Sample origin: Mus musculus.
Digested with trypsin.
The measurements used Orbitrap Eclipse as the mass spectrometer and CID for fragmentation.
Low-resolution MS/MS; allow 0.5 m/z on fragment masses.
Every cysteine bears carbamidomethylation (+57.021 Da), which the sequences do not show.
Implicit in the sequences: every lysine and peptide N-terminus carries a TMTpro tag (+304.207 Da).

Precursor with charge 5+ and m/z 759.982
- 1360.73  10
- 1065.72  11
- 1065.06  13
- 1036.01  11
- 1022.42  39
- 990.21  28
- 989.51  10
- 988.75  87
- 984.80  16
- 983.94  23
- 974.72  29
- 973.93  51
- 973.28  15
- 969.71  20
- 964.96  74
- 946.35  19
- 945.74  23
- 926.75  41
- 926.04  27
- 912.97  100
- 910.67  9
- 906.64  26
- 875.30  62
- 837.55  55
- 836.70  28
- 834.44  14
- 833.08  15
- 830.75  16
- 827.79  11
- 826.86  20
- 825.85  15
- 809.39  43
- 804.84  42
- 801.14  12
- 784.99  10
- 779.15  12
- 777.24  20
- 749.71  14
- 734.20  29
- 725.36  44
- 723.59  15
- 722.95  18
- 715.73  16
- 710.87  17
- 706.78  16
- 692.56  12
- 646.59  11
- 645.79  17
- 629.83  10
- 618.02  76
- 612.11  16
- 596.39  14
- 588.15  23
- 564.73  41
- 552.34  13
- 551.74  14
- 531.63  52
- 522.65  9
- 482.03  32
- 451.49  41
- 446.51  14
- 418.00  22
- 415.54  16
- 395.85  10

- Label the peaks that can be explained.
  y1	451.49
y3	692.56
y4++	415.54
y9++	629.83
y10++	722.95
y14++	926.04
y14+++	618.02
y16++	1065.06
y19+++	836.70
b2	596.39
b4	834.44
b4++	418.00
b5++	446.51
b6++	482.03
b7++	531.63
b8++	588.15
b10++	725.36
b14++	973.93
b15++	1022.42
b18+++	784.99
y15++ or b24-H2O+++	983.94

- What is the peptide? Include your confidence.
  YQHTGAVLDCAFYDPTHAWSGGLDHQLK
How sure: very strong, 99%

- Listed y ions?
  y1, y3, y4, y9, y10, y14, y16 and y19.

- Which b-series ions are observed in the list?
  b2, b4, b5, b6, b7, b8, b10, b14, b15 and b18.

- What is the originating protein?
  Mitotic checkpoint protein BUB3 (Bub3, Q9WVA3), residues 53 to 80.

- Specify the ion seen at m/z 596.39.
  m/z 596.39 is labelled b2, which refers to the first 2 residues (YQ), charge 1+.